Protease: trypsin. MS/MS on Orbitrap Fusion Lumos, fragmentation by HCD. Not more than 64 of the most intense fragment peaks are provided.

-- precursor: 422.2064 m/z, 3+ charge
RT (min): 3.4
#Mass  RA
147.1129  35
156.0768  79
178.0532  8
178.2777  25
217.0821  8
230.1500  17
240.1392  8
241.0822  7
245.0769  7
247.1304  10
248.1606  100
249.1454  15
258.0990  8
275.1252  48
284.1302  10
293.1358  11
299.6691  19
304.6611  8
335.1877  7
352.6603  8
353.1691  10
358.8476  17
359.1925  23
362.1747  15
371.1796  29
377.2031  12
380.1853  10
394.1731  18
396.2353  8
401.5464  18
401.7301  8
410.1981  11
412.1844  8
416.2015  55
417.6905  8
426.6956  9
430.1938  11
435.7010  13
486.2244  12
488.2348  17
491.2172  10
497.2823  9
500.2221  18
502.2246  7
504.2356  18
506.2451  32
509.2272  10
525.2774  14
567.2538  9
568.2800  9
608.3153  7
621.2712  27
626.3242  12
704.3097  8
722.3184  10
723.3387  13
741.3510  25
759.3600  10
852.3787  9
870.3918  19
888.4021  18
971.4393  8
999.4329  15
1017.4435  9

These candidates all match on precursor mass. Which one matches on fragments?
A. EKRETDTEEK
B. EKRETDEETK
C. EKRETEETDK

Choose B, EKRETDEETK.

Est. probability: 0.99
Identified fragments:
147.1129 y1
248.1606 y2
377.2031 y3
506.2451 y4
621.2712 y5
722.3184 y6
504.2356 y8++
568.2800 y9++
759.3600 b6
380.1853 b6++
888.4021 b7
1017.4435 b8
509.2272 b8++
359.1925 y3-H2O
488.2348 y4-H2O
704.3097 y6-H2O
352.6603 y6-H2O++
396.2353 b3-H2O
525.2774 b4-H2O
626.3242 b5-H2O
741.3510 b6-H2O
371.1796 b6-H2O++
870.3918 b7-H2O
435.7010 b7-H2O++
999.4329 b8-H2O
500.2221 b8-H2O++
230.1500 a2
416.2015 p-H2O+++
217.0821 int(TD)
245.0769 int(DE)
502.2246 int(RETD)